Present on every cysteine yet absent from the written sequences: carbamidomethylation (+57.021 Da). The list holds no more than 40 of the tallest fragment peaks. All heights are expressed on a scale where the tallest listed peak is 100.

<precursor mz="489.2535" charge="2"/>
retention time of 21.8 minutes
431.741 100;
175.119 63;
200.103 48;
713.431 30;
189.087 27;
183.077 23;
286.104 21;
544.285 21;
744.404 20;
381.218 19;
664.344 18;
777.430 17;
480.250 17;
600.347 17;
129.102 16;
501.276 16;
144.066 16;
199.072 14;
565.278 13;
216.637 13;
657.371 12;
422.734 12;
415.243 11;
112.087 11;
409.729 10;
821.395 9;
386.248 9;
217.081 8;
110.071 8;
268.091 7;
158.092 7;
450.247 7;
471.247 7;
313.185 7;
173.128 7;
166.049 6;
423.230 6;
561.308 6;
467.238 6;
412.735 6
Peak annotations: y7^2 = 431.741 | y1 = 175.119 | a2 = 189.087 | b3-H2O = 286.104 | y4-NH3 = 544.285 | y6-NH3 = 744.404 | y6^2 = 381.218 | precursor-H2O^2 = 480.250 | b2-H2O = 199.072 | y5-NH3 = 657.371 | y7-H2O^2 = 422.734 | y3-NH3 = 415.243 | imm R-NH3 = 112.087 | b2 = 217.081 | y1-NH3 = 158.092 | y7-NH3^2 = 423.230 | y4 = 561.308
Likeliest peptide: DTSLETRR
Probability correct: 0.98
Calculated mass: 976.4938 Da; Mass error: -1.4 ppm; Intensity explained: 54%; Cleavages seen: 4 of 7; Protein match: Bifunctional purine biosynthesis protein ATIC (ATIC, P31939); Location: 165-172; Protein's organism: Homo sapiens

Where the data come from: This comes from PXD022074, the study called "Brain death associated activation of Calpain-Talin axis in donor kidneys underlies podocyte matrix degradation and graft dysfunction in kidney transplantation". The material is from Homo sapiens. Recorded for this sample: run type: fraction series; material: kidney cortex biopsy, pooled; fraction: gel slice 11. Peptides were produced with trypsin as the protease. The measurements were made on Q Exactive HF.